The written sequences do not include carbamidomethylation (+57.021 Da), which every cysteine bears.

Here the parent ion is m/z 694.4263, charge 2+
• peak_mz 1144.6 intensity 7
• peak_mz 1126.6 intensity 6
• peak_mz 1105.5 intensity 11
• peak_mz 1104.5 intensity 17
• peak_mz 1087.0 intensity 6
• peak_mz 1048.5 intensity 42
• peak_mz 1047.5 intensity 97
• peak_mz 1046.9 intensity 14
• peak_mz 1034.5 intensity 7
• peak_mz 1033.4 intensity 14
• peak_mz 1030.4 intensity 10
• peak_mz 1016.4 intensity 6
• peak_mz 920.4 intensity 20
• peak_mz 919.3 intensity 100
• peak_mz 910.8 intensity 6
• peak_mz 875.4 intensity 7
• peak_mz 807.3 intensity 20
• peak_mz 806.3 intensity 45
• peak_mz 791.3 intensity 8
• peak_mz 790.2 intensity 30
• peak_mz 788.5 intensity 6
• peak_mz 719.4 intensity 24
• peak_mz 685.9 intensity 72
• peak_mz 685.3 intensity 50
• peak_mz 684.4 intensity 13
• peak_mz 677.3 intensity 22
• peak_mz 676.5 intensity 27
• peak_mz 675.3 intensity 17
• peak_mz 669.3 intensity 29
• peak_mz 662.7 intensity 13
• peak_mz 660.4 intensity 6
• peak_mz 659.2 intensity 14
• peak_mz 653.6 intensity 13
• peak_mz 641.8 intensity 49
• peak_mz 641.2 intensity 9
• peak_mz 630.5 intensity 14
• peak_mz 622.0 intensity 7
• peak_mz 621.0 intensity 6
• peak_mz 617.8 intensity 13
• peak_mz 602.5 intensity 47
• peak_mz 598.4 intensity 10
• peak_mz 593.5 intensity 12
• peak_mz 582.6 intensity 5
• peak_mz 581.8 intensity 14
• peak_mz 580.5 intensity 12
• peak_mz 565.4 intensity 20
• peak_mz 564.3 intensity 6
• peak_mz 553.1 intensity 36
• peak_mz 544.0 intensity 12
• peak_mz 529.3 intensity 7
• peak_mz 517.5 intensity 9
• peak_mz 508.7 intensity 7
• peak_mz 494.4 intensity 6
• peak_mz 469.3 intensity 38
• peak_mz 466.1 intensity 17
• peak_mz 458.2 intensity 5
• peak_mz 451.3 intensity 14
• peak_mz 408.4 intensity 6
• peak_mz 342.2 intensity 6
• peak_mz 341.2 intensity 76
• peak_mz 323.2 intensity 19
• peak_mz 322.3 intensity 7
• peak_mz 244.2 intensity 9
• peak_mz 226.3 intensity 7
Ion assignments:
244.2,y2
341.2,y3
598.4,y5
669.3,y6
806.3,y7
1033.4,y9
517.5,y9^2
1104.5,y10
553.1,y10^2
602.5,y11^2
659.2,y12^2
719.4,b7
790.2,b8
1047.5,b10
1144.6,b11
323.2,y3-H2O
788.5,y7-H2O
1016.4,y9-NH3
593.5,y11-H2O^2
564.3,b6-H2O
565.4,b6-NH3
1030.4,b10-NH3
1126.6,b11-H2O
469.3,y4 or b5
919.3,y8 or b9
685.3,precursor-H2O^2
791.3,b8 M+1
807.3,y7 M+1
1034.5,y9 M+1
1048.5,b10 M+1
1105.5,y10 M+1
Best match: ALVANLHAEKPPK
Conf.: 99%
Molecular formula: C63H106N18O17
Monoisotopic mass: 1386.7983 Da
Mass error: +28.6 ppm
Matched intensity: 64%
Cleavages seen: 9 of 12
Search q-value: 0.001
Neutral mass: 1386.838 Da

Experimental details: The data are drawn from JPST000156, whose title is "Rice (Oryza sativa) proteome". In terms of species, the sample is from Oryza sativa. Proteolysis: trypsin. The mass spectrometer used for acquisition was LTQ Orbitrap. Fragment masses are of low resolution, good to about 0.5 m/z.